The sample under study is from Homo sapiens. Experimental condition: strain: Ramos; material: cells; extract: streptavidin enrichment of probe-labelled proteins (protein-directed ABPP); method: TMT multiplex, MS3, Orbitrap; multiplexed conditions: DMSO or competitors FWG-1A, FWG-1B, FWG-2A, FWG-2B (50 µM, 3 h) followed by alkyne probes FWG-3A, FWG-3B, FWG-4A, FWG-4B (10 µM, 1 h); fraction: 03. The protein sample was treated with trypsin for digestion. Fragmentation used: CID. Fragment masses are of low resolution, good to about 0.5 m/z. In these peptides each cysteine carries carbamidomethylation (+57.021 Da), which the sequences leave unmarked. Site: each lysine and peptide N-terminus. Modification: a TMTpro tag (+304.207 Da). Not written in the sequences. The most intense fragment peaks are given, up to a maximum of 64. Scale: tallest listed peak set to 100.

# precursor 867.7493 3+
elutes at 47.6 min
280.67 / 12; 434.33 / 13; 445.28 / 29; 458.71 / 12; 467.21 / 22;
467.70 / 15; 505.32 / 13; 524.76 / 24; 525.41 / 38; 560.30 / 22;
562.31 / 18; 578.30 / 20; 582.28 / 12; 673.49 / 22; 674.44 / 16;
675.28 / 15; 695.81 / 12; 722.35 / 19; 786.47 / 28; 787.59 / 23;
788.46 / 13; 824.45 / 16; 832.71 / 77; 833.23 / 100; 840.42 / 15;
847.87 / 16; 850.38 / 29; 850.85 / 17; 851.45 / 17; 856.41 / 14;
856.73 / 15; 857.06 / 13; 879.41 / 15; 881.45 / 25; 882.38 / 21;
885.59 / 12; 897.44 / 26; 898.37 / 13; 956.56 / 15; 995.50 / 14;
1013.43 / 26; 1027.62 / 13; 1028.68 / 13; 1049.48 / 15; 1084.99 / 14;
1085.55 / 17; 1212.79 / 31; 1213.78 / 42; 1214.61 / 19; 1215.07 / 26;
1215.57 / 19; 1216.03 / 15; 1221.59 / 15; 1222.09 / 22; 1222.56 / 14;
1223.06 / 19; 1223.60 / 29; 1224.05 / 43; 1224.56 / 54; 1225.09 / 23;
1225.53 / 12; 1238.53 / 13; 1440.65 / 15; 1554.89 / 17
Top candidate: EAPALVAAGGAPEDDEEDDGRGR
Estimated probability: 99%
Molecular formula: C100[13C]7H170N30[15N]2O43
Calculated mass: 2600.2275 Da
Mass error: -0.6 ppm
Explained intensity: 24%
Bonds covered: 15 of 22
Observed mass: 2600.226 Da
Residues the ladder does not order: P3-A4, G9-A11, P12-E13, G20-G22
Matched peaks: 445.28 -> y4 | 560.30 -> y5 | 280.67 -> y5^2+ | 675.28 -> y6 | 467.21 -> y8^2+ | 524.76 -> y9^2+ | 582.28 -> y10^2+ | 1084.99 -> y22^2+ | 434.33 -> b1 | 505.32 -> b2 | 673.49 -> b4 | 786.47 -> b5 | 885.59 -> b6 | 956.56 -> b7 | 1027.62 -> b8 | 1212.79 -> b11 | 1213.78 -> b22^2+